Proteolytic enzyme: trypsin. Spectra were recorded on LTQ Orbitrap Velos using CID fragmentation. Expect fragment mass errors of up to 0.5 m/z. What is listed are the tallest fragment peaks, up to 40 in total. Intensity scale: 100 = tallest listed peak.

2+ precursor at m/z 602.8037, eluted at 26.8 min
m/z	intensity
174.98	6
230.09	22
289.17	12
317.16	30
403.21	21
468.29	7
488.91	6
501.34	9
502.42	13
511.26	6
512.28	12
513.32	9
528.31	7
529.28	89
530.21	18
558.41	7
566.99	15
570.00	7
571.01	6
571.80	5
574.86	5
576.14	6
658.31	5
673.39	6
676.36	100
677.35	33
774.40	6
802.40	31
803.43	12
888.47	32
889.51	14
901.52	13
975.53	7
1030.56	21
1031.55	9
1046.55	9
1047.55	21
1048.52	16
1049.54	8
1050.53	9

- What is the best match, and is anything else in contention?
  {"(+229.16)-SPDGSEVER": "almost certain"}

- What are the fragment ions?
  403.21 [y3+], 676.36 [y6+], 888.47 [y8+], 317.16 [b1+], 529.28 [b3+], 673.39 [b5+], 802.40 [b6+], 901.52 [b7+], 1030.56 [b8+], 658.31 [y6-H2O+], 511.26 [b3-H2O+], 512.28 [b3-NH3+], 289.17 [a1+], 501.34 [a3+], 558.41 [a4+], 530.21 [b3+ isotope], 677.35 [y6+ isotope], 803.43 [b6+ isotope], 889.51 [y8+ isotope], 1031.55 [b8+ isotope]

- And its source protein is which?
  Uncharacterized protein (PCAL00307_LOCUS21014, A0A7S4A6V2), residues 262 to 270.